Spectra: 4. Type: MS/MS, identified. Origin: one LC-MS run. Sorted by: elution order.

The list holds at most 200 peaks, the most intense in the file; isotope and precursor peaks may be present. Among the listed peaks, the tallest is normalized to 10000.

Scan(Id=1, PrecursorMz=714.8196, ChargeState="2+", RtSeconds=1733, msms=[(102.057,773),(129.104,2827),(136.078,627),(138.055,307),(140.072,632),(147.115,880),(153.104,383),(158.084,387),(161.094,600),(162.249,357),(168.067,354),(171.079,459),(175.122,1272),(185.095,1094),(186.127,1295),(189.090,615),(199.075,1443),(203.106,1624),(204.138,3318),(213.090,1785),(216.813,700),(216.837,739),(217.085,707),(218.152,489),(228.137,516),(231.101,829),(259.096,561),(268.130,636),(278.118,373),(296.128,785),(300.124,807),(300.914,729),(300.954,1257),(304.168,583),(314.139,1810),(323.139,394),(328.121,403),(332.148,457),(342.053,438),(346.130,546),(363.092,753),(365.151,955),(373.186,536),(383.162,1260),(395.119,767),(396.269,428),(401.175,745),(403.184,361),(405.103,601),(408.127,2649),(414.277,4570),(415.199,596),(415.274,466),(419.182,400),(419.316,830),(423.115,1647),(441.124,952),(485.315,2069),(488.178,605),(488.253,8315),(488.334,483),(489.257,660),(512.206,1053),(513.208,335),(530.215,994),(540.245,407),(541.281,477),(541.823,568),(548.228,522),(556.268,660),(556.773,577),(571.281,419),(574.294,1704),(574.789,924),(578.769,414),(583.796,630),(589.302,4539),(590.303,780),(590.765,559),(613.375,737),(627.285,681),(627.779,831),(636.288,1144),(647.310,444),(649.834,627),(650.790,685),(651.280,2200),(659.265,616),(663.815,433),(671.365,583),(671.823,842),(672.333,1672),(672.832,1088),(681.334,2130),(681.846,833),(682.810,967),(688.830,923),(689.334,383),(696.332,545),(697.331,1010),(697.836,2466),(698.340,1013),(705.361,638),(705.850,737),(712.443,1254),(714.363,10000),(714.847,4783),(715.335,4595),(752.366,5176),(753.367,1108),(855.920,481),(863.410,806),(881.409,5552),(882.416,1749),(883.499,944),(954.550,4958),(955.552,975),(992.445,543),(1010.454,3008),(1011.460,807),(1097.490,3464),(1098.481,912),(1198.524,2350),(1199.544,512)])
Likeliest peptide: ETTSEEYTPSER (near certain, 99%)
Peaks accounted for: [(102.057, "a1"), (136.078, "Imm-Y"), (175.122, "y1"), (203.106, "a2"), (213.090, "b2-H2O"), (231.101, "b2"), (304.168, "y2"), (314.139, "b3-H2O"), (328.121, "int. SEE-H2O"), (332.148, "b3"), (346.130, "int. SEE"), (373.186, "y3-H2O"), (401.175, "b4-H2O"), (419.182, "b4"), (488.253, "y4"), (489.257, "y4 isotope"), (530.215, "b5-H2O"), (540.245, "y9-H2O^2+"), (548.228, "b5"), (571.281, "y5-H2O"), (589.302, "y5"), (590.303, "y5 isotope"), (590.765, "y10-H2O^2+"), (659.265, "b6-H2O"), (752.366, "y6"), (753.367, "y6 isotope"), (863.410, "y7-H2O"), (881.409, "y7"), (882.416, "y7 isotope"), (992.445, "y8-H2O"), (1010.454, "y8"), (1011.460, "y8 isotope"), (1097.490, "y9"), (1198.524, "y10")]

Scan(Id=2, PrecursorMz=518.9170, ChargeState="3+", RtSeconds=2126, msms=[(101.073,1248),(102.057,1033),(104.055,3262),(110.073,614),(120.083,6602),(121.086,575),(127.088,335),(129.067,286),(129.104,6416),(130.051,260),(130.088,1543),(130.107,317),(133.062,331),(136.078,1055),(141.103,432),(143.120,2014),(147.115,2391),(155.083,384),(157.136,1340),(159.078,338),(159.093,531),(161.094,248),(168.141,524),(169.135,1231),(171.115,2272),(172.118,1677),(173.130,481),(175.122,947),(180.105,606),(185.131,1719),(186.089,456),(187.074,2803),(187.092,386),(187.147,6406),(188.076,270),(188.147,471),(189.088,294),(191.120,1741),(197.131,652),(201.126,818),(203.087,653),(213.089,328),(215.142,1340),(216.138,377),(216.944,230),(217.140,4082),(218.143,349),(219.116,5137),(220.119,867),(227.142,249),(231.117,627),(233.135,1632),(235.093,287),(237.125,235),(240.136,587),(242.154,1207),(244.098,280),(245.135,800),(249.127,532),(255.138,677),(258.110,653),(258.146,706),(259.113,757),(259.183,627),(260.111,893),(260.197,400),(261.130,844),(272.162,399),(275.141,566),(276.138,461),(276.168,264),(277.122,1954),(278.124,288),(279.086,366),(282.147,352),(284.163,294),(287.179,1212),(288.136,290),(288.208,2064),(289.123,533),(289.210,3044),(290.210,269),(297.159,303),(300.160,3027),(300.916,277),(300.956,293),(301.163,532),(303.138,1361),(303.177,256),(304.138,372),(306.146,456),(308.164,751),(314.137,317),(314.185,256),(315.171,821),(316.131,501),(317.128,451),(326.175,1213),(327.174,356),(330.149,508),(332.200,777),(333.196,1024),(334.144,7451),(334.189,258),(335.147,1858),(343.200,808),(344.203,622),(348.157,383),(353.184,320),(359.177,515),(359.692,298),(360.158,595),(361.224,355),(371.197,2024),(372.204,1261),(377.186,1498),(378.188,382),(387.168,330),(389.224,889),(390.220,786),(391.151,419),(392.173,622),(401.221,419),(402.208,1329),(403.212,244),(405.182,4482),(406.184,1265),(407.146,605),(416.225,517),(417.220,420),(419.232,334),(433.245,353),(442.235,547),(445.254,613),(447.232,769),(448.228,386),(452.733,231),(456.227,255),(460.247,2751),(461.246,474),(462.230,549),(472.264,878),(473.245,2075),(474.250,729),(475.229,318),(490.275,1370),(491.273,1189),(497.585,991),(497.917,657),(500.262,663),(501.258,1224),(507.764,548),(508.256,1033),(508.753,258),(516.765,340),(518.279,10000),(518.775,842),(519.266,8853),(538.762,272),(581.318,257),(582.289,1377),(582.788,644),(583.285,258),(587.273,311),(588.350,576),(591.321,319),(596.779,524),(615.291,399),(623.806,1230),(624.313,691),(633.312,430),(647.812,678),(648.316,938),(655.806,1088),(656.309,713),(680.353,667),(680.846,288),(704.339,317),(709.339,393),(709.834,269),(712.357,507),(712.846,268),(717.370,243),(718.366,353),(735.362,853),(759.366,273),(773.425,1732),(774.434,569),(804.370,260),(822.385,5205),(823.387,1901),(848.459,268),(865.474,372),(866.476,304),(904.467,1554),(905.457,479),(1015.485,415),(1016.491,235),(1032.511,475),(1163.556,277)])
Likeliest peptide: MLM[Oxidation]MQMGQKPSEK (very likely, 90%); M[Oxidation]LMMQMGQKPSEK (long shot, 5%)
Too few site-determining ions to place the modification firmly.
Peaks accounted for for the leading candidate: [(101.073, "Imm-Q"), (102.057, "Imm-E"), (104.055, "Imm-M"), (129.104, "y1-H2O"), (130.088, "y1-NH3"), (130.107, "y1-H2O isotope"), (147.115, "y1"), (217.140, "a2"), (218.143, "a2 isotope"), (245.135, "b2"), (258.146, "y2-H2O"), (392.173, "b3"), (442.235, "y4-H2O"), (452.733, "y8^2+"), (460.247, "y4"), (461.246, "y4 isotope"), (497.585, "p-CH4SO^3+"), (497.917, "p-CH4SO^3+ isotope"), (507.764, "y9-H2O^2+"), (508.256, "y9-NH3^2+"), (508.753, "y9-NH3^2+ isotope"), (516.765, "y9^2+"), (582.289, "y10^2+"), (582.788, "y10^2+ isotope"), (583.285, "y10^2+ 2nd isotope"), (587.273, "b5-CH4SO"), (596.779, "b10^2+"), (623.806, "y11-CH4SO^2+"), (624.313, "y11-CH4SO^2+ isotope"), (655.806, "y11^2+"), (656.309, "y11^2+ isotope"), (680.353, "y12-CH4SO^2+"), (712.357, "y12^2+"), (773.425, "y7"), (774.434, "y7 isotope"), (904.467, "y8")]

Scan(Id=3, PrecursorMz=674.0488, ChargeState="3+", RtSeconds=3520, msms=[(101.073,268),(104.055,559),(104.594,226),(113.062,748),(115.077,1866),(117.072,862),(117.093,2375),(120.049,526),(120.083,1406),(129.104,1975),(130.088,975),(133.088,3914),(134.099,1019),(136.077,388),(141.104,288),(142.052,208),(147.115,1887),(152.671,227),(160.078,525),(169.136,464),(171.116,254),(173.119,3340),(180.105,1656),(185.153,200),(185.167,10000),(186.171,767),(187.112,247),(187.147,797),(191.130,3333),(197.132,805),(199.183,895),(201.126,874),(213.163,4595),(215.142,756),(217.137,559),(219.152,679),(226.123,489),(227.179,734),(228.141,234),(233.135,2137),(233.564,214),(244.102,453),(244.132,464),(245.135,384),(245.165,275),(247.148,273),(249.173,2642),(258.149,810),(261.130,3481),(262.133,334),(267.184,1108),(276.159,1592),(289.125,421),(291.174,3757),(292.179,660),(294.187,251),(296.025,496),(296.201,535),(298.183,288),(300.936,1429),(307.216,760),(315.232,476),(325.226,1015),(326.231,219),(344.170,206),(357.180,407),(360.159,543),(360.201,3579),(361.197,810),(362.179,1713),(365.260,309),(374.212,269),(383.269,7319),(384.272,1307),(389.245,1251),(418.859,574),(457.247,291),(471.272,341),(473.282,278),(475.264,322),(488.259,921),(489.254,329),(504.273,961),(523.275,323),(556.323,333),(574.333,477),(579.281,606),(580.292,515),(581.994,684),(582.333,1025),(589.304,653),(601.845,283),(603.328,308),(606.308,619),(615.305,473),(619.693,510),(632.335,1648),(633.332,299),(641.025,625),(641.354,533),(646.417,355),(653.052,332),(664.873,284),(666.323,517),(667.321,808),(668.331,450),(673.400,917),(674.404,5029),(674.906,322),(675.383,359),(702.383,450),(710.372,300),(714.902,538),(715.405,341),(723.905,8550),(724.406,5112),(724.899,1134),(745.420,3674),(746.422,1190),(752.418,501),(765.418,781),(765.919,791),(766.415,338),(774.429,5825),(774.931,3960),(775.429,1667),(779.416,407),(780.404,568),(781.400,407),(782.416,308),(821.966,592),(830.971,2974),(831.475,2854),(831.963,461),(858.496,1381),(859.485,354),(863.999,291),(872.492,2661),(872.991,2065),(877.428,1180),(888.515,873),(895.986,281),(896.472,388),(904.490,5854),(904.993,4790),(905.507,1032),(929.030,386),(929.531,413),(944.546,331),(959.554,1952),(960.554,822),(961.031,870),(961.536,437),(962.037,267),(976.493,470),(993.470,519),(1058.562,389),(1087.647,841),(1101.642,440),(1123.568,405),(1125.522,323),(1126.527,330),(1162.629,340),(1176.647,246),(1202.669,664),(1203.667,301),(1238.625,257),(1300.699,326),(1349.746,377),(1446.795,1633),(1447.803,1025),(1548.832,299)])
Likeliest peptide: VLM[Oxidation]ITPFDKTIIQDIEK (near certain, 99%)
Peaks accounted for: [(101.073, "Imm-Q"), (104.055, "Imm-M"), (120.083, "Imm-F"), (129.104, "y1-H2O"), (130.088, "y1-NH3"), (147.115, "y1"), (185.167, "a2"), (186.171, "a2 isotope"), (187.147, "int. IT-CO"), (197.132, "int. IT-H2O"), (199.183, "int. II-CO"), (213.163, "b2"), (215.142, "int. IT"), (227.179, "int. II"), (233.135, "int. LM[Oxidation]-CO"), (244.132, "int. DK"), (258.149, "y2-H2O"), (261.130, "int. LM[Oxidation]"), (262.133, "int. LM[Oxidation] isotope"), (276.159, "y2"), (296.201, "b3-CH4SO"), (344.170, "int. M[Oxidation]IT-H2O"), (357.180, "int. IQD"), (360.159, "int. PFD"), (360.201, "b3"), (362.179, "int. M[Oxidation]IT"), (389.245, "y3"), (471.272, "y8-H2O^2+"), (473.282, "b4"), (475.264, "int. LM[Oxidation]IT"), (488.259, "int. PFDK"), (504.273, "y4"), (556.323, "b5-H2O"), (574.333, "b5"), (589.304, "int. PFDKT"), (601.845, "y10^2+"), (603.328, "y15^3+"), (615.305, "y5-NH3"), (632.335, "y5"), (641.025, "y16^3+"), (641.354, "y16^3+ isotope"), (714.902, "y12-H2O^2+"), (715.405, "y12-H2O^2+ isotope"), (723.905, "y12^2+"), (724.406, "y12^2+ isotope"), (745.420, "y6"), (746.422, "y6 isotope"), (765.418, "y13-H2O^2+"), (765.919, "y13-H2O^2+ isotope"), (766.415, "y13-H2O^2+ 2nd isotope"), (774.429, "y13^2+"), (774.931, "y13^2+ isotope"), (775.429, "y13^2+ 2nd isotope"), (821.966, "y14-H2O^2+"), (830.971, "y14^2+"), (831.475, "y14^2+ isotope"), (858.496, "y7"), (872.492, "y15-CH4SO^2+"), (872.991, "y15-CH4SO^2+ isotope"), (895.986, "y15-NH3^2+"), (904.490, "y15^2+"), (904.993, "y15^2+ isotope"), (929.030, "y16-CH4SO^2+"), (929.531, "y16-CH4SO^2+ isotope"), (959.554, "y8"), (960.554, "y8 isotope"), (961.031, "y16^2+"), (961.536, "y16^2+ isotope"), (962.037, "y16^2+ 2nd isotope"), (1087.647, "y9"), (1162.629, "b10"), (1202.669, "y10"), (1203.667, "y10 isotope"), (1349.746, "y11"), (1446.795, "y12"), (1447.803, "y12 isotope")]

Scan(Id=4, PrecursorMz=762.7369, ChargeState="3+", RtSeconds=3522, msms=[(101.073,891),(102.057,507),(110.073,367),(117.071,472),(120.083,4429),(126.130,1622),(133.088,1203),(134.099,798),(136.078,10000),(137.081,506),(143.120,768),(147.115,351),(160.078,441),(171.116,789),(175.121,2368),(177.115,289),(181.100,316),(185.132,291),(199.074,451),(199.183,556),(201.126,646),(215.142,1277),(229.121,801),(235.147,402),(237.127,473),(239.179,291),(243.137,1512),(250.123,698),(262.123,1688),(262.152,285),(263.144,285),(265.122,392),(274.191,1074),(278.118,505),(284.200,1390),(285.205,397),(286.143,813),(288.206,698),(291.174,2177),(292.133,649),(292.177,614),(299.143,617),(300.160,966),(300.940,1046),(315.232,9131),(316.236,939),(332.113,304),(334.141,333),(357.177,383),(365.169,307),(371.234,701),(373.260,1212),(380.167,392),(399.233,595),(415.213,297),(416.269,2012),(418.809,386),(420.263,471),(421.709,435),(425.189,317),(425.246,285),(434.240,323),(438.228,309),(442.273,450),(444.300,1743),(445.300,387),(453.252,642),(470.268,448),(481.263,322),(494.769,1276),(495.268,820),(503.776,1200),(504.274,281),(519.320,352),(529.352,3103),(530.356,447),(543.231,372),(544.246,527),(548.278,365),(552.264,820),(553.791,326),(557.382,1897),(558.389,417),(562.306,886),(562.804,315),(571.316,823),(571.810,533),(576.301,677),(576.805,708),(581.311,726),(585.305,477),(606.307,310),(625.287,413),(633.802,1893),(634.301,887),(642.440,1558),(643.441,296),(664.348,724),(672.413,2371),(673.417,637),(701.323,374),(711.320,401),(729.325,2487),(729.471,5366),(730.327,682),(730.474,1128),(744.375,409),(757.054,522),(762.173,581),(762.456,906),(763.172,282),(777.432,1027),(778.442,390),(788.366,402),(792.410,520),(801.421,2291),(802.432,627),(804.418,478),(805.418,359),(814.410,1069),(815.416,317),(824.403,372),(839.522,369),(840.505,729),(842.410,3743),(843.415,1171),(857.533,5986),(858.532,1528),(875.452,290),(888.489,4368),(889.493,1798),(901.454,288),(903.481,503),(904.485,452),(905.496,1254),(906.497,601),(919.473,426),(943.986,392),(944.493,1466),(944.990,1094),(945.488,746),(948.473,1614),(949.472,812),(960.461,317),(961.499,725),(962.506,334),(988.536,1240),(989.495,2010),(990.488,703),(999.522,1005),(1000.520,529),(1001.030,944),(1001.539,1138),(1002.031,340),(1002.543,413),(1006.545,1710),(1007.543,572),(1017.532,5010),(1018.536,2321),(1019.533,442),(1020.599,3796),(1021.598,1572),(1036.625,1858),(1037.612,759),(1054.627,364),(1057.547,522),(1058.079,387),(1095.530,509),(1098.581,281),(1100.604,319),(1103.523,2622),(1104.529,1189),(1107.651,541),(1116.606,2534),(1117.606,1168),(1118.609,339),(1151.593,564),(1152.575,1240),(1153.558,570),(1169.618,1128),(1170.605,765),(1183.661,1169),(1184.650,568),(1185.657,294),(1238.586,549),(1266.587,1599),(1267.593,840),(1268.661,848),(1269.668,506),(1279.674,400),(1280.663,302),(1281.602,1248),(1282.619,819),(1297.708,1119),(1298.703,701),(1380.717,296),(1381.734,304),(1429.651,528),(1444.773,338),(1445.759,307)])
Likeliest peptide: EREEGQIFNYYQSLIQLR (very likely, 90%)
Peaks accounted for: [(101.073, "Imm-Q"), (102.057, "a1"), (120.083, "Imm-F"), (136.078, "Imm-Y"), (137.081, "Imm-Y isotope"), (175.121, "y1"), (288.206, "y2"), (292.133, "b5-H2O^2+"), (365.169, "b6^2+"), (416.269, "y3"), (420.263, "y7-H2O^2+"), (421.709, "b7^2+"), (425.189, "int. FNY"), (442.273, "int. QSLI"), (529.352, "y4"), (530.356, "y4 isotope"), (544.246, "b4"), (552.264, "b9^2+"), (625.287, "b10-NH3^2+"), (633.802, "b10^2+"), (634.301, "b10^2+ isotope"), (642.440, "y5"), (643.441, "y5 isotope"), (711.320, "b6-H2O"), (729.325, "b6"), (729.471, "y6"), (730.327, "b6 isotope"), (730.474, "y6 isotope"), (757.054, "p-NH3^3+"), (814.410, "a7"), (815.416, "a7 isotope"), (824.403, "b7-H2O"), (839.522, "y7-H2O"), (840.505, "y7-NH3"), (842.410, "b7"), (843.415, "b7 isotope"), (857.533, "y7"), (858.532, "y7 isotope"), (1001.030, "y16^2+"), (1001.539, "y16^2+ isotope"), (1020.599, "y8"), (1021.598, "y8 isotope"), (1103.523, "b9"), (1104.529, "b9 isotope"), (1183.661, "y9"), (1266.587, "b10"), (1267.593, "b10 isotope"), (1297.708, "y10"), (1298.703, "y10 isotope"), (1429.651, "b11"), (1444.773, "y11")]

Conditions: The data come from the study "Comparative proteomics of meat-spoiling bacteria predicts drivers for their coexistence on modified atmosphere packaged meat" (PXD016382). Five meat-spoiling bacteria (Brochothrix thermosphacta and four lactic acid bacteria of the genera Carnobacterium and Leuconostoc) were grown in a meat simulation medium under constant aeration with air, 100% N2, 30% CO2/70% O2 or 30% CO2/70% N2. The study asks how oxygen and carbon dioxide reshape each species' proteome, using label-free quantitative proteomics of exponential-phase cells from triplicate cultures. Digestion: trypsin. Which instrument and fragmentation? Q Exactive HF-X and HCD.